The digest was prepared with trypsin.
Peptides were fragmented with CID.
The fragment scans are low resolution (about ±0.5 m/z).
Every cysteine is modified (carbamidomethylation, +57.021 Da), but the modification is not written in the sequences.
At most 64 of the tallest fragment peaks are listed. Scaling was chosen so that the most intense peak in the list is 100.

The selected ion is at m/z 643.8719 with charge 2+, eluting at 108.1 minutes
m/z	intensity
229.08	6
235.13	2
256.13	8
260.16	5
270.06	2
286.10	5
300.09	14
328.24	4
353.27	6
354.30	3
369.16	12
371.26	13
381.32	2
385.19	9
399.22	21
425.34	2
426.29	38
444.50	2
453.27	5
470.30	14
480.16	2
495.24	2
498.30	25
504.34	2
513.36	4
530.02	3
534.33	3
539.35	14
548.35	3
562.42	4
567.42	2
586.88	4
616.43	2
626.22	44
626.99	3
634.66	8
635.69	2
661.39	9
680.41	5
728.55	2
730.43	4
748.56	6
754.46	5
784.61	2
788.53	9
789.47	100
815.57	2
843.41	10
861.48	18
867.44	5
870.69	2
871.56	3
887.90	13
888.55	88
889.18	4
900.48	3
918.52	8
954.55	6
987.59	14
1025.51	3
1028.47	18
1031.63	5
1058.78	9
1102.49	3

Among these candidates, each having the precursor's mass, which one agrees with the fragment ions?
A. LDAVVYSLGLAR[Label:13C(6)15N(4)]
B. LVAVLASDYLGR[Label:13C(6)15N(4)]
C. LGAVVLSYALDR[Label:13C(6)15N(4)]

Choice A, LDAVVYSLGLAR[Label:13C(6)15N(4)].

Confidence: 99%
Fragment annotation: b2 = 229.08 | y2 = 256.13 | b3 = 300.09 | y3 = 369.16 | a4 = 371.26 | b4 = 399.22 | y4 = 426.29 | a5 = 470.30 | b5 = 498.30 | y10^2 = 530.02 | y5 = 539.35 | y6 = 626.22 | b6 = 661.39 | b7-H2O = 730.43 | y7 = 789.47 | b8-H2O = 843.41 | b8 = 861.48 | y8-NH3 = 871.56 | y8 = 888.55 | b9-H2O = 900.48 | b9 = 918.52 | y9 = 987.59 | b10 = 1031.63 | y10 = 1058.78 | b11 = 1102.49